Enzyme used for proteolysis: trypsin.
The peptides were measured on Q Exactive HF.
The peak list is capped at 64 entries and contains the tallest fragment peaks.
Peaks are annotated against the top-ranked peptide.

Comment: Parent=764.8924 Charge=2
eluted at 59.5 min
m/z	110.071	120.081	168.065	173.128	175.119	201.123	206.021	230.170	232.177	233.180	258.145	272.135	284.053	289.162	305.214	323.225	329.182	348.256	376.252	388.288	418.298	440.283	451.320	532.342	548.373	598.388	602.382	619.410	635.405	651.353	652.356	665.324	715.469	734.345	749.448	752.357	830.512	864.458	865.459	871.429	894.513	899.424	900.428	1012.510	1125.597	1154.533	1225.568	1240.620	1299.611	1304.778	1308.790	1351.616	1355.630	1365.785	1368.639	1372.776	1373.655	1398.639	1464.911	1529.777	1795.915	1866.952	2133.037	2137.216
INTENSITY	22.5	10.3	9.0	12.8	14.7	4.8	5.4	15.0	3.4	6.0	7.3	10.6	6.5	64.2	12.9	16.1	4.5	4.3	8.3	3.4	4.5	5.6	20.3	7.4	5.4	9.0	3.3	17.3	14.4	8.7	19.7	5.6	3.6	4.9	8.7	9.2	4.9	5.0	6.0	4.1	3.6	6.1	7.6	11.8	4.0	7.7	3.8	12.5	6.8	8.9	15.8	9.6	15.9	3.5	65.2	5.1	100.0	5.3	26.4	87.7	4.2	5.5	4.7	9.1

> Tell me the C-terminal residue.
The residue is arginine (R).

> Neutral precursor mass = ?
(m/z − 1.00728) × 2 = 1527.770 Da.

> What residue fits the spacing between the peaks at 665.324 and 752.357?
The match is serine (S): gap 87.033, residue mass 87.032.

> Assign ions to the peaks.
175.119 = y(1) +R | 289.162 = y(2) +N | 864.458 = y(7) | 376.252 = b(1) +[+304.2071]-A | 665.324 = b(3) +C[+57.0215]E | 752.357 = b(4) +S | 899.424 = b(5) +F | 1012.510 = b(6) +L | 1125.597 = b(7) +L | 1240.620 = b(8) +D | 272.135 = y(2)-NH3 | 734.345 = b(4)-H2O | 348.256 = a(1) | 871.429 = a(5) | 120.081 = F immonium | 305.214 = intact tag

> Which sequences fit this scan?
[+304.2071]-AC[+57.0215]ESFLLDNR
Certainty: very high

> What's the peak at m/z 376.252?
That peak, m/z 376.252, is b(1): the first residue (A), charge 1+.